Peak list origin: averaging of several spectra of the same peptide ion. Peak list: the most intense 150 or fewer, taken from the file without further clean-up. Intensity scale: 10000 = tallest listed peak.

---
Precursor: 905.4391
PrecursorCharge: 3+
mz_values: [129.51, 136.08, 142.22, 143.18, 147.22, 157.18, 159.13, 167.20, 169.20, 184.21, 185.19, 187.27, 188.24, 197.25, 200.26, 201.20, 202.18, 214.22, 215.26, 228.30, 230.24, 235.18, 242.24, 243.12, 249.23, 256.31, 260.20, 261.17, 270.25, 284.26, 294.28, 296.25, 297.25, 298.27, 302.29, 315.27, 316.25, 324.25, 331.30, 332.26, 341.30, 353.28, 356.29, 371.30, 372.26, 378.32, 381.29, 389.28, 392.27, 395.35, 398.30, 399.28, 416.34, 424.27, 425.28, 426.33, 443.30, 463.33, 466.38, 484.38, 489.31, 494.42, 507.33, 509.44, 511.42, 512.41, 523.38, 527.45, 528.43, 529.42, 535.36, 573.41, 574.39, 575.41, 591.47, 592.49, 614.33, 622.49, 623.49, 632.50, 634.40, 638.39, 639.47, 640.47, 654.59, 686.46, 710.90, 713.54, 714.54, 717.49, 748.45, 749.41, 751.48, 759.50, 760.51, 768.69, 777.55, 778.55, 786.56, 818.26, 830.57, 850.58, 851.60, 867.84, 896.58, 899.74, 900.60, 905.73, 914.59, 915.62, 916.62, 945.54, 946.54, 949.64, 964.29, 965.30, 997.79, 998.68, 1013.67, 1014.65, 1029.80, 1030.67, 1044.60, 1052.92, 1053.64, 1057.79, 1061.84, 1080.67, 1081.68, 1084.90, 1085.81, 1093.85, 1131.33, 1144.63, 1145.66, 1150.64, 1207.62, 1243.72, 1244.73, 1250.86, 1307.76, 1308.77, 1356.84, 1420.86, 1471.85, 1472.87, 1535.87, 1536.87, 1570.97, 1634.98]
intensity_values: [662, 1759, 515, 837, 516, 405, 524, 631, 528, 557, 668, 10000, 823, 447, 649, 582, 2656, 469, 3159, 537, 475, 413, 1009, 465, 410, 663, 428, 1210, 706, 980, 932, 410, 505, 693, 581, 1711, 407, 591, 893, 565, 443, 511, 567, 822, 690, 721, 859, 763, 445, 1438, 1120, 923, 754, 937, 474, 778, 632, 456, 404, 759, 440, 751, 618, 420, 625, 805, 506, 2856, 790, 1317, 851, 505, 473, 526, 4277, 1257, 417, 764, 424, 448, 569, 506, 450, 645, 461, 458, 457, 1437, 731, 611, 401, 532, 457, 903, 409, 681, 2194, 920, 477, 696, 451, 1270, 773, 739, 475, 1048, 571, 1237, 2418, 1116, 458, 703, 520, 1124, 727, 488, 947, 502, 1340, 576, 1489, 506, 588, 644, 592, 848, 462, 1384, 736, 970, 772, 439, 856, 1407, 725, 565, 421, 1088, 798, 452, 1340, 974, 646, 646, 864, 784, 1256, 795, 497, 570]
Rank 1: TLSNLQMEYVDLYMVHWPVTM(+15.99)K (confidence 0.99)
PTMs: oxidation on M21
Molecular formula: C123H188N28O35S3
Intensity explained: 42%
Bond coverage: 18 of 21
Protein: Deoxymugineic acid synthase 1 (DMAS1, B4F9A4)
Position in protein: 97-118
Residues whose order the peaks leave open: T1-L2, M7-Y9
Ion assignments:
m/z 136.08: imm(Y)
m/z 147.22: y1
m/z 159.13: imm(W)
m/z 187.27: a2
m/z 197.25: b2-H2O
m/z 215.26: b2
m/z 284.26: b3-H2O
m/z 294.28: y2
m/z 302.29: b3
m/z 378.32: y3-NH3
m/z 395.35: y3
m/z 398.30: b4-H2O
m/z 416.34: b4
m/z 494.42: y4
m/z 511.42: b5-H2O
m/z 512.41: b5-NH3
m/z 529.42: b5
m/z 591.47: y5
m/z 592.49: y5 iso1
m/z 640.47: b6-NH3
m/z 759.50: y6-H2O or y12-H2O^2
m/z 777.55: y6
m/z 778.55: y6 iso1
m/z 896.58: y7-H2O
m/z 914.59: y7
m/z 915.62: y7 iso1
m/z 1013.67: y8
m/z 1014.65: y8 iso1
m/z 1029.80: y16^2
m/z 1080.67: b9
m/z 1081.68: b9 iso1
m/z 1144.63: y9
m/z 1145.66: y9 iso1
m/z 1250.86: y20^2
m/z 1307.76: y10
m/z 1308.77: y10 iso1
m/z 1420.86: y11
m/z 1535.87: y12
m/z 1536.87: y12 iso1
m/z 1570.97: b13
m/z 1634.98: y13

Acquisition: Biological source: Zea mays. Fragmentation = HCD. The fragment scans are low resolution (about ±0.5 m/z).